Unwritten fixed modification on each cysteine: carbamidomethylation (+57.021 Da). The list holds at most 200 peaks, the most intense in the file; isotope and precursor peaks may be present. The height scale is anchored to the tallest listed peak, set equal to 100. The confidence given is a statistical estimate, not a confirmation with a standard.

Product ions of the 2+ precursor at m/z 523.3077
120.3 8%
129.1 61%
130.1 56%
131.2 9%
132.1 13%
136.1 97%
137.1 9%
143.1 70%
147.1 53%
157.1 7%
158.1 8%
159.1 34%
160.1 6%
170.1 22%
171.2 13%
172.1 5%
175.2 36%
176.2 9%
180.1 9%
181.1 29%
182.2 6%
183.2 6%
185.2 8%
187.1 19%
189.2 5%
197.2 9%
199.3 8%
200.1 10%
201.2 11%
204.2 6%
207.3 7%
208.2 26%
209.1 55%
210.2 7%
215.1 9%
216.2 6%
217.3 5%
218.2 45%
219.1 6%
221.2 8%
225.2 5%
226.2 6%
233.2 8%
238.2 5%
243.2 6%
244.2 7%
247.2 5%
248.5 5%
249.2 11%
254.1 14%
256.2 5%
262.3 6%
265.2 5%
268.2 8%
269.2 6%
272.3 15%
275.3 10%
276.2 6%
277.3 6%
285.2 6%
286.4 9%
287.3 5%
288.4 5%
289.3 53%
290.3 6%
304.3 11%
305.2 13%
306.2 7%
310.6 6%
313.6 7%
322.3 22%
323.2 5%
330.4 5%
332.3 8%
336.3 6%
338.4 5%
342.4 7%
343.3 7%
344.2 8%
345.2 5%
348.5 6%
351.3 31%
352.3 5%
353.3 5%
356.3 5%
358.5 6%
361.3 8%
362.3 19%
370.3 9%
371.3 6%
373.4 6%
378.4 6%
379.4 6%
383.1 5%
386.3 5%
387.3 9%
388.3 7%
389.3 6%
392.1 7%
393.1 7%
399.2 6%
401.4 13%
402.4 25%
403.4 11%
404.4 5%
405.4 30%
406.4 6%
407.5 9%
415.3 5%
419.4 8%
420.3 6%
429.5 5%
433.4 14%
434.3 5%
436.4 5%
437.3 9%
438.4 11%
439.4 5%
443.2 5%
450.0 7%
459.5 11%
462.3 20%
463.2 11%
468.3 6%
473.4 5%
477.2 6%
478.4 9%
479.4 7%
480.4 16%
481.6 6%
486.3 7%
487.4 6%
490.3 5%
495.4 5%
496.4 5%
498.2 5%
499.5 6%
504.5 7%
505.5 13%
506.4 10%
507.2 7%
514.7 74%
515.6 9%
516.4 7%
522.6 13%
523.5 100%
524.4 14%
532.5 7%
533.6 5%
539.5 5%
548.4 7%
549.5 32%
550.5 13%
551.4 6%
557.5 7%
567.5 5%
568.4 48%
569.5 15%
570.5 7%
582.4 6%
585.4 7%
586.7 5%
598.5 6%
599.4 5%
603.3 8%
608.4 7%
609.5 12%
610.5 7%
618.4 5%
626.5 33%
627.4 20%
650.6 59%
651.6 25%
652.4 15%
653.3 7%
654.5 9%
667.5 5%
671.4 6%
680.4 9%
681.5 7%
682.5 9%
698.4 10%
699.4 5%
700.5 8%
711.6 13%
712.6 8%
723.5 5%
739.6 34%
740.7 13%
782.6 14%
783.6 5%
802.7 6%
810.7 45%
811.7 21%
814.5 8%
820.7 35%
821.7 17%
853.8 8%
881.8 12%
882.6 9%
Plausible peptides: {"QPGLTFIAAK": "99%"}
Formula: C49H80N12O13; Calculated mass: 1044.5968 Da; Error: +3.9 ppm; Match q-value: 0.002; Measured neutral mass: 1044.601 Da; Order not fixed by the main ion series: G3-L4
Matched peaks: 120.3 is imm. F, 147.1 is y1, 208.2 is b2-H2O, 209.1 is b2-NH3, 218.2 is y2, 226.2 is b2, 265.2 is b3-H2O, 289.3 is y3, 378.4 is b4-H2O, 402.4 is y4, 459.5 is y9++, 514.7 is precursor-H2O++, 549.5 is y5, 550.5 is y5 isotope, 650.6 is y6, 651.6 is y6 isotope, 820.7 is y8, 821.7 is y8 isotope

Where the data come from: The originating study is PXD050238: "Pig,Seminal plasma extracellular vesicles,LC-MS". The sample was taken from Sus scrofa domesticus. Recorded for this sample: strain: Yorkshire; material: seminal plasma extracellular vesicles; extract: ultracentrifugation-isolated vesicles, urea lysis, FASP trypsin digest. Protease: trypsin. The instrument in this experiment was Orbitrap Fusion; ions were fragmented by HCD. Expect fragment mass errors of up to 0.5 m/z.